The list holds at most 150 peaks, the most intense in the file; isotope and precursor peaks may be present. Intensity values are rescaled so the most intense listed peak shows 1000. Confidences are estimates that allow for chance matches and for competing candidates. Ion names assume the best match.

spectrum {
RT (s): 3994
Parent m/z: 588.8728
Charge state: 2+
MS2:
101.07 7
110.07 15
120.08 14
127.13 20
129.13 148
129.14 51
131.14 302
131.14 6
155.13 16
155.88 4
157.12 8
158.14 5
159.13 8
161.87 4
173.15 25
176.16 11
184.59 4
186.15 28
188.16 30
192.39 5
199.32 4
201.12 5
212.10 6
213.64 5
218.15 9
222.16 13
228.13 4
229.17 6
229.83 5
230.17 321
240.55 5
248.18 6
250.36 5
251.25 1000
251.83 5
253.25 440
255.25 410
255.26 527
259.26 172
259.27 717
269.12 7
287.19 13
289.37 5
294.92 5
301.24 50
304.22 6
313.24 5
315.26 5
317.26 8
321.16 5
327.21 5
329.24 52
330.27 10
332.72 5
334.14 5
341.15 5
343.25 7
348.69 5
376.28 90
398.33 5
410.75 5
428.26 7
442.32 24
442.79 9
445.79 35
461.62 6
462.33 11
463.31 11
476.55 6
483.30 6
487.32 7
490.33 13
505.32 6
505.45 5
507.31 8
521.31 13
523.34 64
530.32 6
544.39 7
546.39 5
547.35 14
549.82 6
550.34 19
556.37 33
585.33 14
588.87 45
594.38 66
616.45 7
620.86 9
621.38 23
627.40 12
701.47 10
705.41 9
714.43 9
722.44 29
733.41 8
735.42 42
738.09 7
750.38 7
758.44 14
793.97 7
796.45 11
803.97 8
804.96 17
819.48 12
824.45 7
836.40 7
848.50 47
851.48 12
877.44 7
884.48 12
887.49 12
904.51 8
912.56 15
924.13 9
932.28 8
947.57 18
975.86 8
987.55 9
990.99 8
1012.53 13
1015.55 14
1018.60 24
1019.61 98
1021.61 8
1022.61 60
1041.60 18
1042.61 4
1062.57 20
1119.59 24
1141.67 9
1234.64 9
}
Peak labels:
376.28: y1+ +K[TMT6plex]
463.31: y2+ +S
550.34: y3+ +S
621.38: y4+ +A
735.42: y5+ +N
848.50: y6+ +I
329.24: b1+ +[TMT6plex]-V
442.32: b2+ +I
556.37: b3+ +N
627.40: b4+ +A
714.43: b5+ +S
301.24: a1+
588.87: precursor++
230.17: tag ion
127.13: reporter
129.13: reporter
129.14: reporter
131.14: reporter
131.14: reporter
Putative IDs:
#1 [TMT6plex]-VINASSK[TMT6plex], 90%
PTMs: a TMT 6/10/11-plex tag on the N-terminus and a TMT 6/10/11-plex tag on K7
Theoretical neutral mass: 1175.7280 Da
Precursor error: +2.6 ppm
Bonds covered: 6 of 6
Neutral mass: 1175.731 Da
Likely also present: [TMT6plex]-GK[TMT6plex]GPNEQAFK[TMT6plex] (3+), giving y2+ 523.34, y3+ 594.38, b3+ 701.47, y4+ 722.44, y5+ 851.48, b5+ 912.56, b6+ 1041.60, y8+ 1119.59

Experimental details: Source species: Mytilus galloprovincialis. Recorded for this sample: run type: fraction series; material: hemocytes; tmt mix: 5 control and 5 Vibrio splendidus infected pools; fraction: high pH fraction 6. Proteins were proteolysed with trypsin. Acquisition was done on LTQ Orbitrap Elite.